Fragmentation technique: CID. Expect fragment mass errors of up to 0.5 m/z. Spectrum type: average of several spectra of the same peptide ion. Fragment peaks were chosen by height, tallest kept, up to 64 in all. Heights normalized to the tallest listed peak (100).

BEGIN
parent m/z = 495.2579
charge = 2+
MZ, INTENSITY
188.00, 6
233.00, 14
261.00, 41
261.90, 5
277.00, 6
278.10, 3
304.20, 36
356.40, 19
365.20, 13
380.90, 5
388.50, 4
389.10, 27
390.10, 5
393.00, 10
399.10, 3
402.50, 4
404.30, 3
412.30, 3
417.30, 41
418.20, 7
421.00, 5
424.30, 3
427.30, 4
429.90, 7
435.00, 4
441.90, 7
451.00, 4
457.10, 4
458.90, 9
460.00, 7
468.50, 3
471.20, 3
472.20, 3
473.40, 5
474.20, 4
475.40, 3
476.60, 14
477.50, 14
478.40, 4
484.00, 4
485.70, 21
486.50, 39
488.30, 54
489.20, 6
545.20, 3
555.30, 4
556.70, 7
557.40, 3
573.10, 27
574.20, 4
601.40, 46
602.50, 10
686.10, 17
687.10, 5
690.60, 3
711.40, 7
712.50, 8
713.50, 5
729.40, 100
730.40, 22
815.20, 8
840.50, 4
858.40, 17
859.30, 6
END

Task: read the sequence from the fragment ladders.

The precursor ion (m/z 495.2579, charge 2+) has a neutral mass of 988.501 Da.

Starting from water plus a proton (19.018), the y series reads from the C-terminus:
y2 304.20: +285.18 = a gap that could be E + R, or V + W
y3 417.30: +113.10 = L/I
y4 488.30: +71.00 = A
y5 601.40: +113.10 = L/I
y6 729.40: +128.00 = K/Q
y7 858.40: +129.00 = E
From the last y ion up to MH+: 131.11 = M

With a proton (1.007) as the starting point, the b ladder from the N-terminus reads:
b2 261.00: +259.99 = a gap that could be E + M, or F + L/I, or L/I + M(+15.99), or P + Y
b3 389.10: +128.10 = K/Q
b5 573.10: +184.00 = a gap that could be A + L/I, or P + S
b6 686.10: +113.00 = L/I
(MH+ - H2O) less the final b ion: 285.40 = a gap that could be E + R, or V + W

So far the sequence reads ME(K/Q)LAL[285.18 Da], with masses in place of the unread parts. L is written for L/I.

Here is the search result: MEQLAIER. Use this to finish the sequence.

- ER: calculated 285.144, observed 285.18
Peptide mass: 988.501 Da (calculated).

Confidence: 0.99
Annotated peaks: 729.40 = y6; 488.30 = y4; 601.40 = y5; 261.00 = b2; 417.30 = y3; 486.50 = precursor-18(2+); 304.20 = y2; 573.10 = b5; 389.10 = b3; 730.40 = y6 isotope; 356.40 = y6-18(2+); 686.10 = b6; 858.40 = y7; 233.00 = a2; 365.20 = y6(2+); 602.50 = y5 isotope; 712.50 = y6-17; 418.20 = y3 isotope; 711.40 = y6-18; 859.30 = y7 isotope; 489.20 = y4 isotope; 687.10 = b6 isotope; 390.10 = b3 isotope; 574.20 = b5 isotope; 840.50 = y7-18; 555.30 = b5-18; 471.20 = y4-17